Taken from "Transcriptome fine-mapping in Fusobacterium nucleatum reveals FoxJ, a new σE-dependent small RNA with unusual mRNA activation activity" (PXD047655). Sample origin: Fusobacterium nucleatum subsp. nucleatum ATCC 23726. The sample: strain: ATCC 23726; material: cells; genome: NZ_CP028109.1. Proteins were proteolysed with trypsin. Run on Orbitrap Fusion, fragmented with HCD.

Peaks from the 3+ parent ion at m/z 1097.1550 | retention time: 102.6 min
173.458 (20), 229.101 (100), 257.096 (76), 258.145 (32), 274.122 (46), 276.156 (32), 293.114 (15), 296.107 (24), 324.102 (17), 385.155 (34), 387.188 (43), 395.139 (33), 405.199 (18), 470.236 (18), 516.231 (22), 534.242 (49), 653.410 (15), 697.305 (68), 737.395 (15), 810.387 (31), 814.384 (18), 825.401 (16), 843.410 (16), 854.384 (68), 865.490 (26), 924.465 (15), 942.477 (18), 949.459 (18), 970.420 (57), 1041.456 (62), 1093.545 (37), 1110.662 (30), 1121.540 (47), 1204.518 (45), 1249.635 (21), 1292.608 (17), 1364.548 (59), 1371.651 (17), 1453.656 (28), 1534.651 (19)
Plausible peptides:
1. C(pyrocam)LQPDTRPGIKFDDEGIC(cam)YAC(cam)LYEEEK (moderate)
What each peak is: 229.101 -> a2, 257.096 -> b2, 697.305 -> y5, 854.384 -> b7, 1041.456 -> y8, 1364.548 -> y10, 970.420 -> y7, 534.242 -> y4, 1121.540 -> b10, 274.122 -> int(IC(cam)), 1204.518 -> y9, 387.188 -> y3-H2O, 1093.545 -> a10, 385.155 -> b3, 395.139 -> int(C(cam)YA), 258.145 -> y2-H2O, 276.156 -> y2, 810.387 -> y6, 296.107 -> int(C(cam)Y-CO), 516.231 -> y4-H2O, 1249.635 -> b11, 1534.651 -> y12, 470.236 -> int(PDTR), 405.199 -> y3, 324.102 -> int(C(cam)Y), 293.114 -> int(YE)